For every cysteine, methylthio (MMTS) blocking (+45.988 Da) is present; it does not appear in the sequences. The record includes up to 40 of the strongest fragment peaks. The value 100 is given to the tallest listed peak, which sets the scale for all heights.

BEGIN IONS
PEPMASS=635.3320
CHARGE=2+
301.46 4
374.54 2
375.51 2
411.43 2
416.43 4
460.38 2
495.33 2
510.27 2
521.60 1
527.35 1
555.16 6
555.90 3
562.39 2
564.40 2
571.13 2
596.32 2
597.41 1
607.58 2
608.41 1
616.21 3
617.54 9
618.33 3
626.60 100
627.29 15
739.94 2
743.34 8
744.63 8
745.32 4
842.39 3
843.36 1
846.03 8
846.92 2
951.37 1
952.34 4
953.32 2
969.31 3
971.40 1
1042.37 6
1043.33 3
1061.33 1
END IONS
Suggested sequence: QVAEVFTGHPGK 0.99
Chemical formula: C57H88N16O17
Precursor error: -1.5 ppm
Bonds covered: 6 of 11
Peptide ends: one end was not made by the enzyme
Order taken from the database: Q1-V2, A3-E4, G8-H9, P10-K12
Matched peaks: y5 = 495.33; b5-NH3 = 510.27; y6 = 596.32; precursor-H2O++ = 626.60; precursor-NH3++ = 627.29; y7 = 743.34; y8 = 842.39; y8 13C = 843.36; b9-NH3 = 952.34; b9 = 969.31; y10 = 1042.37; y10 13C = 1043.33

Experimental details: The sample under study is from Bemisia tabaci. The sample: material: whole adult insects; medium: cotton seedlings. Proteolytic enzyme: trypsin. Run on LTQ Orbitrap Velos. Expect fragment mass errors of up to 0.5 m/z.